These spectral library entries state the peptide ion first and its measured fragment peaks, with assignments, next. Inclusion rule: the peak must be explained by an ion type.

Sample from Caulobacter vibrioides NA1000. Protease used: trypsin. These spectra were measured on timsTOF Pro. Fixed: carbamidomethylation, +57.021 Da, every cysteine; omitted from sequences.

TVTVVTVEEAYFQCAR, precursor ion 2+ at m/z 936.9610
-----
[284.158,585] <b3-18>
[300.189,328] <internal VTV>
[302.164,224] <b3>
[373.244,214] <a4>
[383.228,999] <b4-18>
[399.258,300] <internal VTVV>
[401.238,417] <b4>
[406.179,184] <y3>
[482.302,393] <b5-18>
[500.310,827] <b5>
[534.239,344] <y4>
[583.347,695] <b6-18>
[601.346,172] <b6>
[681.309,256] <y5>
[811.454,146] <b8-18>
[844.369,252] <y6>
[915.405,452] <y7>
[958.514,158] <b9>
[1044.469,557] <y8>
[1173.493,741] <y9>
[1272.561,184] <y10>
-----
ID confidence: 99%

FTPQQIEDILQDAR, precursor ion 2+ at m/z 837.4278
-----
[226.118,34] <internal PQ>
[246.157,25] <y2>
[249.123,21] <b2>
[354.176,56] <internal PQQ>
[361.183,43] <y3>
[467.262,37] <internal PQQI>
[474.234,24] <b4>
[489.244,71] <y4>
[591.817,16] <y10-18^2>
[596.304,40] <internal PQQIE>
[602.301,21] <b5>
[655.844,41] <y11-18^2>
[704.357,60] <y12-18^2>
[711.330,26] <internal PQQIED>
[715.410,61] <y6>
[830.429,70] <y7>
[959.480,83] <y8>
[1072.562,60] <y9>
[1200.628,60] <y10>
[1407.709,112] <y12-18>
[1425.736,999] <y12>
[1526.791,27] <y13>
[1673.850,168] <p>
-----
ID confidence: 99%

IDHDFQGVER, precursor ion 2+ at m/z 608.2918
-----
[366.179,63] <b3>
[368.119,68] <internal DHD>
[391.162,16] <internal DFQ>
[460.255,54] <y4>
[463.192,55] <b4-18>
[481.202,15] <b4>
[551.747,175] <y9^2>
[588.311,117] <y5>
[599.285,68] <p-18^2>
[628.279,42] <b5>
[735.381,214] <y6>
[850.405,160] <y7>
[987.466,486] <y8>
[1215.575,999] <p>
-----
ID confidence: 99%

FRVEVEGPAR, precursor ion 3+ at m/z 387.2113
-----
[287.148,251] <b2-17>
[304.175,215] <b2>
[326.180,85] <y3-17>
[375.251,61] <a3>
[400.228,233] <y4>
[403.248,67] <b3>
[511.263,294] <y5-18>
[529.272,102] <y5>
[532.286,999] <b4>
[603.362,339] <a5>
[631.354,63] <b5>
-----
ID confidence: 99%